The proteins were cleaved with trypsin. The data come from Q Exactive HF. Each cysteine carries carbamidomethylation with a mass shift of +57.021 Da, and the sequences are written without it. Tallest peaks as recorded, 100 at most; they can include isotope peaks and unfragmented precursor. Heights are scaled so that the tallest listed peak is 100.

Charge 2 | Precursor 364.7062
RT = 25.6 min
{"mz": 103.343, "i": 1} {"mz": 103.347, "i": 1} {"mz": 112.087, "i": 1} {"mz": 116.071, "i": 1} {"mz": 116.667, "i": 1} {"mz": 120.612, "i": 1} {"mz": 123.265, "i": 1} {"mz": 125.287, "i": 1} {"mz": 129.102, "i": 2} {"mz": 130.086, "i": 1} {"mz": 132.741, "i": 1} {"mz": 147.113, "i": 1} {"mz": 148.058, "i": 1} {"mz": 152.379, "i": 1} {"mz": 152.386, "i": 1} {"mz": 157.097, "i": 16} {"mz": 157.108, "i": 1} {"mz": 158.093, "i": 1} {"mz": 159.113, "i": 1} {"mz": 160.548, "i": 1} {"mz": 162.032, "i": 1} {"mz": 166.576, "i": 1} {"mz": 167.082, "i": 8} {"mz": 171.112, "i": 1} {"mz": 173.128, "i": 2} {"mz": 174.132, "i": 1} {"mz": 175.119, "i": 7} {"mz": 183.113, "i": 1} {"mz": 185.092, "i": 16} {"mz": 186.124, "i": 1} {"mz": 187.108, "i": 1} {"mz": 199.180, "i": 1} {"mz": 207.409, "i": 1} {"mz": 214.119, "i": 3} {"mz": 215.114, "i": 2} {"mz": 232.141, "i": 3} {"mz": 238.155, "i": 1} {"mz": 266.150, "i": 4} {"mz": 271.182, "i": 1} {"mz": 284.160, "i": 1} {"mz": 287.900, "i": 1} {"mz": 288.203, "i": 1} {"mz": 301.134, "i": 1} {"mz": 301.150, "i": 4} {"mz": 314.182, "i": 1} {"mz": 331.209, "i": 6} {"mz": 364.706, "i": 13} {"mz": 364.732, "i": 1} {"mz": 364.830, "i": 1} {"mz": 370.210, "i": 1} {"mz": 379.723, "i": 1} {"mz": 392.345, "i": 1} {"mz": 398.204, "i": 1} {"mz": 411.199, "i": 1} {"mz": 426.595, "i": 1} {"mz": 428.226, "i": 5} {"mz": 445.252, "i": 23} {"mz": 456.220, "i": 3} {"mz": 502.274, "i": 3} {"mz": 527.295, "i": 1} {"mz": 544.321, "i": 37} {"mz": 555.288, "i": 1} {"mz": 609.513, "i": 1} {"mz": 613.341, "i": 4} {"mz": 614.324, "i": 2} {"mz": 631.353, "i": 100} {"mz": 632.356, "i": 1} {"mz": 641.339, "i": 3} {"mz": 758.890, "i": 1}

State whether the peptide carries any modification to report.
None.

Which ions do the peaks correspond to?
112.087 = imm. R-NH3; 157.097 = a2+; 157.108 = y1-H2O+; 158.093 = y1-NH3+; 159.113 = internal-SV-CO; 167.082 = b2-H2O+; 175.119 = y1+; 185.092 = b2+; 186.124 = internal-VN-CO; 187.108 = internal-SV; 214.119 = internal-VN; 215.114 = y2-NH3+; 232.141 = y2+; 266.150 = b3-H2O+; 284.160 = b3+; 301.150 = internal-SVN; 314.182 = y3-NH3+; 331.209 = y3+; 364.706 = p++; 370.210 = a4+; 398.204 = b4+; 428.226 = y4-NH3+; 445.252 = y4+; 527.295 = y5-NH3+; 544.321 = y5+; 613.341 = y6-H2O+; 614.324 = y6-NH3+; 631.353 = y6+; 632.356 = y6+ iso1

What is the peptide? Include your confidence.
PSVNVGR
Chance of being right: 99%

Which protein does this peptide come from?
Uncharacterized protein (AWC38_SpisGene4534, A0A2B4SQ90), residues 328 to 334 (not unique: other genes encoding it, 2).

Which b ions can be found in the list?
b2, b3 and b4.

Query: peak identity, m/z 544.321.
The ion y5+ gives the peak at m/z 544.321; it corresponds to the last 5 residues (VNVGR), charge 1+.

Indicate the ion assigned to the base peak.
The peak at m/z 631.353 is y6+: the last 6 residues (SVNVGR), charge 1+.